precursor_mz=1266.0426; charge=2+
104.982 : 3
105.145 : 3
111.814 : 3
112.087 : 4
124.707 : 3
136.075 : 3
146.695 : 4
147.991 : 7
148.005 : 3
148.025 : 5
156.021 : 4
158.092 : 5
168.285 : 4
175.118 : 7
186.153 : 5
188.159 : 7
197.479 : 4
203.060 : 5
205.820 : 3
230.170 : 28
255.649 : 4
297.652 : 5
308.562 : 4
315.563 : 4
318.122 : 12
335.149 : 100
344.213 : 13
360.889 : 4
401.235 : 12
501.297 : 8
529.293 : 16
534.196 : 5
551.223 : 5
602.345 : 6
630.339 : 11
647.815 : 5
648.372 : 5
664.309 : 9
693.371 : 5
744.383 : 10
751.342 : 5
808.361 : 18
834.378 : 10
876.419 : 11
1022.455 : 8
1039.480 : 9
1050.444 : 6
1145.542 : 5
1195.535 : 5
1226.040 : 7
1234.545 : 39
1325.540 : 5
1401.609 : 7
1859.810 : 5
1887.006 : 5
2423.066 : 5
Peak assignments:
112.087 → imm R-NH3
136.075 → imm Y
158.092 → y1-NH3
175.118 → y1
230.170 → cleaved tag
318.122 → y2-NH3
335.149 → y2
344.213 → b1
401.235 → b2
501.297 → a3
529.293 → b3
534.196 → y4-NH3
551.223 → y4
602.345 → a4
630.339 → b4
664.309 → y5
744.383 → b5
751.342 → y6
834.378 → y7-CH4SO
1022.455 → y9-CH4SO
1050.444 → b7-NH3
1195.535 → b8
Top candidate: (tmt)-NGQTNC(cam)YQSYSTM(ox)SITDC(cam)R
Estimated confidence: very high, 99%
Other candidates: none close
Elemental formula: C98[13C]4H160N29[15N]O39S3; Calculated mass: 2530.0726 Da; Precursor mass error: -0.8 ppm; Intensity explained: 57%; Bond coverage: 11 of 18; Taxon: Bos taurus; Order taken from the database: C6-Q8, S9-M13, T16-D17

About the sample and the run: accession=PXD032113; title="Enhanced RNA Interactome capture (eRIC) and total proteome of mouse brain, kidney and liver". The sample originates from Mus musculus. Experimental condition: strain: C57BL/6J; genotype: wild type. The digestion used trypsin. Instrument used: Orbitrap Fusion Lumos.